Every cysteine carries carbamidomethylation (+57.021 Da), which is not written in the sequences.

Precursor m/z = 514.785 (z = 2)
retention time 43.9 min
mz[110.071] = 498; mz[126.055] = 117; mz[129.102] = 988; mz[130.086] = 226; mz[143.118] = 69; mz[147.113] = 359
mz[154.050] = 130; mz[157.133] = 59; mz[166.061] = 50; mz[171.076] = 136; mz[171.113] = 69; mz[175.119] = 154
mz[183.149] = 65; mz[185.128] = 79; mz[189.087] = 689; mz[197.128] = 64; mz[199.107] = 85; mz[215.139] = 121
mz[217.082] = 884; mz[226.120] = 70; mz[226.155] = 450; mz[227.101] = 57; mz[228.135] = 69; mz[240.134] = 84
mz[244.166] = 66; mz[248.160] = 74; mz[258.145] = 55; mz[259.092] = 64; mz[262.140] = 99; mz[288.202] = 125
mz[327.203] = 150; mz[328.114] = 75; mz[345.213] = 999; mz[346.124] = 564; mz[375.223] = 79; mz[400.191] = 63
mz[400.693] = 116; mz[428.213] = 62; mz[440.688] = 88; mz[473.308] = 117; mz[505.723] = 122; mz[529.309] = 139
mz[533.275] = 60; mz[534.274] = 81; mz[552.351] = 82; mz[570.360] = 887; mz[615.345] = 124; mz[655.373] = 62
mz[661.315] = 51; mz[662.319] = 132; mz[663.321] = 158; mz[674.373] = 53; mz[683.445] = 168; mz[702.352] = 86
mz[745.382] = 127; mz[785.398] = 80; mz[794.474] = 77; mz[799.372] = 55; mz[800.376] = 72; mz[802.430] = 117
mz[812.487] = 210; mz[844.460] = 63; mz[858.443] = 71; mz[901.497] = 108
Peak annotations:
mz,ion
147.113,y1 +K
248.160,y2 +T
345.213,y3 +P
473.308,y4 +K
570.360,y5 +P
683.445,y6 +I
812.487,y7 +E
217.082,b2 +SE
346.124,b3 +E
129.102,y1-H2O
130.086,y1-NH3
327.203,y3-H2O
552.351,y5-H2O
794.474,y7-H2O
328.114,b3-H2O
189.087,a2
171.113,int PT-CO
199.107,int PT
226.155,int PK
259.092,int EE
What it could be: {"SEEIPKPTK": "99%"}
Elemental formula: C45H77N11O16 | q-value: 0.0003 | Residues the ladder does not order: S1-E2
Another precursor seems to contribute: KVQEAVLDK (2+, m/z 515.30): y2 262.140, y3 375.223, b6 655.373, y6 674.373, y7 802.430, y8 901.497

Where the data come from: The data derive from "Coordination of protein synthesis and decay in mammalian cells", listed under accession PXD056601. The sample derives from Mus musculus. The digest was prepared with trypsin. Fragmentation by HCD; spectra measured on Orbitrap Exploris 480.